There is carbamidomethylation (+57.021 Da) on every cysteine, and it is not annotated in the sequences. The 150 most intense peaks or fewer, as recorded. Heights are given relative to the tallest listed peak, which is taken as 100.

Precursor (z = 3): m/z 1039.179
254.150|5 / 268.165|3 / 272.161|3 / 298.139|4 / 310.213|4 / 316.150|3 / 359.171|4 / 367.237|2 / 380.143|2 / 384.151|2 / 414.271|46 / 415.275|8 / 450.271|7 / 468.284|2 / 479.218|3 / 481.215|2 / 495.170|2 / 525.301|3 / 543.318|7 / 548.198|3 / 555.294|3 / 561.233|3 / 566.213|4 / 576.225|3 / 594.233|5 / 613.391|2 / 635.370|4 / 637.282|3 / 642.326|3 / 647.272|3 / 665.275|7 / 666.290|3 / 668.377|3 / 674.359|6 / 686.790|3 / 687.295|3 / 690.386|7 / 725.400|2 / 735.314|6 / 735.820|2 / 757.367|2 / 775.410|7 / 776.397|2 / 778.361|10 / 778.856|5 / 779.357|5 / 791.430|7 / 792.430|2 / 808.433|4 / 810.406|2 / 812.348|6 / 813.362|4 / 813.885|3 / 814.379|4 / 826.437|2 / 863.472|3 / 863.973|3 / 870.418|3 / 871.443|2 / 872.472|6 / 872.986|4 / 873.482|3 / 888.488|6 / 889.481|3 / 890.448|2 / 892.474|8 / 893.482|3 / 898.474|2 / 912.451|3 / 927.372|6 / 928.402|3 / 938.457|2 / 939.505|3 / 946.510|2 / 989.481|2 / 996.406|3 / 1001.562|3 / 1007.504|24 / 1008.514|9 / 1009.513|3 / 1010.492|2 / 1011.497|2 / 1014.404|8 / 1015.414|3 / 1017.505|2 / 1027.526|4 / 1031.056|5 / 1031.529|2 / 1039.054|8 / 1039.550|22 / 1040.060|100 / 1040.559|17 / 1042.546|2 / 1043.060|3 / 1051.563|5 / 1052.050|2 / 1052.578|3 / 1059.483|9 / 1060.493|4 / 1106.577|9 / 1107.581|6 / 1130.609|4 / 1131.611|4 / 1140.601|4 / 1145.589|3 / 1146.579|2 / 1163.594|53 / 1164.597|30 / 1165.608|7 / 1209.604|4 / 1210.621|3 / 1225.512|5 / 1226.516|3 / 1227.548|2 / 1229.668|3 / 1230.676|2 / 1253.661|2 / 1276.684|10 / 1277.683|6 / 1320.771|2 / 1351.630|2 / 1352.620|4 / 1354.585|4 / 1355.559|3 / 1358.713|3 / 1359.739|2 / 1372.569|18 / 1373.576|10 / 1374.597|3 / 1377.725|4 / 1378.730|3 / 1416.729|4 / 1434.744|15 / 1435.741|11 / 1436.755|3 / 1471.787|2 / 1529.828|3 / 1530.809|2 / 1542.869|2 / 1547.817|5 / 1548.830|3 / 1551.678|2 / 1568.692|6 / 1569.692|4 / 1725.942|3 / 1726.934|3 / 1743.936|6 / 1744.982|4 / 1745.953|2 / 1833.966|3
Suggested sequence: VSEYDAFDSPNFPVLGTLGVDTTFEPGLK
Probability: 99%
Alternative assignments: none in contention
Mods: none; Molecular formula: C143H211N31O47; Calculated monoisotopic mass: 3114.5074 Da; Share of listed intensity explained: 54%; Bonds covered: 21 of 28; Protein match: asparaginase (ansA, Q1D1X2); Precursor neutral mass: 3114.515 Da; Order not shown by the fragments: V1-E3, P10-N11, P13-V14, P26-K29
What each peak is: PGL internal at 268.165, y5 2+ at 272.161, b3-H2O at 298.139, PVL internal at 310.213, b3 at 316.150, PNF internal at 359.171, PVLG internal at 367.237, SEY internal at 380.143, y4 at 414.271, y4 M+1 at 415.275, PVLGT internal at 468.284, b4 at 479.218, SEYD internal at 495.170, y5-H2O at 525.301, y5 at 543.318, PNFPV internal at 555.294, b5-H2O at 576.225, b5 at 594.233, a6 at 637.282, b6-H2O at 647.272, b6 at 665.275, PNFPVL internal at 668.377, y6 at 690.386, y7 at 791.430, y7 M+1 at 792.430, b7 at 812.348, y17-H2O 2+ at 863.472, y17-NH3 2+ at 863.973, y17 2+ at 872.472, y8 at 892.474, y8 M+1 at 893.482, b8 at 927.372, y9-H2O at 989.481, b9-H2O at 996.406, y9 at 1007.504, y9 M+1 at 1008.514, y9 M+2 at 1009.513, b9 at 1014.404, b9 M+1 at 1015.414, y20-H2O 2+ at 1042.546, y20 2+ at 1051.563, y10 at 1106.577, y10 M+1 at 1107.581, y11-H2O at 1145.589, y11-NH3 at 1146.579, y11 at 1163.594, y11 M+1 at 1164.597, y11 M+2 at 1165.608, b11 at 1225.512, b11 M+1 at 1226.516, y12 at 1276.684, y12 M+1 at 1277.683, b12-NH3 at 1355.559, b12 at 1372.569, b12 M+1 at 1373.576, y13 at 1377.725, y13 M+1 at 1378.730, y14-H2O at 1416.729, y14 at 1434.744, y14 M+1 at 1435.741, y14 M+2 at 1436.755, y15-H2O at 1529.828, y15-NH3 at 1530.809, y15 at 1547.817, y15 M+1 at 1548.830, b14-NH3 at 1551.678, b14 at 1568.692, b14 M+1 at 1569.692, y17-H2O at 1725.942, y17-H2O M+1 at 1726.934, y17 at 1743.936

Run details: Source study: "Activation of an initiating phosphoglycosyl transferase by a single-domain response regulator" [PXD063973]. Material from Myxococcus xanthus DK 1622 was analysed. Recorded for this sample: strain: DK1622 background; material: cells. Digestion enzyme: trypsin. Run on Orbitrap Exploris 480, fragmented with HCD.